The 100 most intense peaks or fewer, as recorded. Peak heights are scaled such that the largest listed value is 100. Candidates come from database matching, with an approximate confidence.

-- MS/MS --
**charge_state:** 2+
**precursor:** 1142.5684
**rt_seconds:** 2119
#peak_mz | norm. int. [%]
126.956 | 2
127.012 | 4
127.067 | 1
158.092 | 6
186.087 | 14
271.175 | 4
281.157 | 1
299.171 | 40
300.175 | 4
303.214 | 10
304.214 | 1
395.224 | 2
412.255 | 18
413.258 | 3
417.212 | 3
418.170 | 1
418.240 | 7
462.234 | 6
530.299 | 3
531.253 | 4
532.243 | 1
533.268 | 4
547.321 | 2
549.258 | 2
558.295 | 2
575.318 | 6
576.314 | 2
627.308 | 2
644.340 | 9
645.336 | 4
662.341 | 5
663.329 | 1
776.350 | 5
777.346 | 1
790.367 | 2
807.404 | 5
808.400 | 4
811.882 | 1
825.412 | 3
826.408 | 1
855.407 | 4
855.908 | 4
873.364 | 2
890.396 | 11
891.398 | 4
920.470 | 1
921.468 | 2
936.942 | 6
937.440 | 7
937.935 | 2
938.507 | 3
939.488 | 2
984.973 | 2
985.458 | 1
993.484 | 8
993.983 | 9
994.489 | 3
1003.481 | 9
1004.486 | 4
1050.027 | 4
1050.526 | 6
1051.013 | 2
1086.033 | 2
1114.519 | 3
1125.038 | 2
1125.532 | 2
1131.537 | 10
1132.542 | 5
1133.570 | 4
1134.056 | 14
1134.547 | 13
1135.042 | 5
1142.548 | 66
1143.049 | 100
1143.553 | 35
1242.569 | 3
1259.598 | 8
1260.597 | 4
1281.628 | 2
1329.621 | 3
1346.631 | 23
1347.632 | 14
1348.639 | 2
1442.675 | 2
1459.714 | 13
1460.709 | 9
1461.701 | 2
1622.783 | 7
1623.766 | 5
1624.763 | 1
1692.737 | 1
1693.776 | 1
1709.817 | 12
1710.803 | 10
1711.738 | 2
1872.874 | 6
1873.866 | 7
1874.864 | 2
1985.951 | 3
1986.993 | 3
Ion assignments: y2 at 303.21; y3 at 418.24; y4 at 533.27; y6 at 776.35; y7 at 890.40; y8 at 1003.48; y9 at 1131.54; y10 at 1259.60; y11 at 1346.63; y12 at 1459.71; y13 at 1622.78; y14 at 1709.82; y14²⁺ at 855.41; y15 at 1872.87; y15²⁺ at 936.94; y16 at 1985.95; y16²⁺ at 993.48; y17²⁺ at 1050.03; b2 at 186.09; b3 at 299.17; b4 at 412.26; b5 at 575.32; b7 at 825.41; b8 at 938.51; y7-NH3 at 873.36; y9-NH3 at 1114.52; y10-NH3 at 1242.57; y12-NH3 at 1442.68; y16-NH3²⁺ at 984.97; b3-H2O at 281.16; b4-NH3 at 395.22; b5-NH3 at 558.30; b6-H2O at 644.34; b7-H2O at 807.40; b8-NH3 at 921.47; a2 at 158.09; a3 at 271.18; a5 at 547.32; precursor-H2O²⁺ at 1133.57; precursor-NH3²⁺ at 1134.06; b3+i at 300.18; y2+i at 304.21; b4+i at 413.26; y14²⁺+i at 855.91; y7+i at 891.40; y15²⁺+i at 937.44; y15²⁺+2i at 937.94; y16²⁺+i at 993.98; y16²⁺+2i at 994.49; y8+i at 1004.49; y17²⁺+i at 1050.53; y9+i at 1132.54; precursor-NH3²⁺+i at 1134.55; precursor-NH3²⁺+2i at 1135.04; y10+i at 1260.60; y11+i at 1347.63; y11+2i at 1348.64; y12+i at 1460.71; y12+2i at 1461.70; y15+i at 1873.87; y15+2i at 1874.86
Suggested sequence: NAILYSYLSQQLNNEDDRK 0.99
Error: +4.0 ppm
Backbone bonds with an ion: 15 of 18
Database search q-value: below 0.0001
From protein: TonB-dependent receptor plug (Celly_2491, F0RI27)
Location: 409-427
Protein's organism: Cellulophaga lytica
Precursor neutral mass: 2283.122 Da
Order not fixed by the main ion series: N1-A2, N14-E15, R18-K19

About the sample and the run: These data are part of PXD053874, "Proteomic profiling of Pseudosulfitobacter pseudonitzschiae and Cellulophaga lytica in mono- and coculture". Species in the dataset: Cellulophaga lytica and Pseudosulfitobacter pseudonitzschiae. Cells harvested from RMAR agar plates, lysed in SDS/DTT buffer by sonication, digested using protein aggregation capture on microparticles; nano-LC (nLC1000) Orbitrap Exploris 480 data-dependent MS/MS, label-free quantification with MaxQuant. Conditions of this sample: material: cells from agar colonies; medium: RMAR agar (1.2% agar). The proteins underwent trypsin digestion. These are HCD spectra acquired on Orbitrap Exploris 480.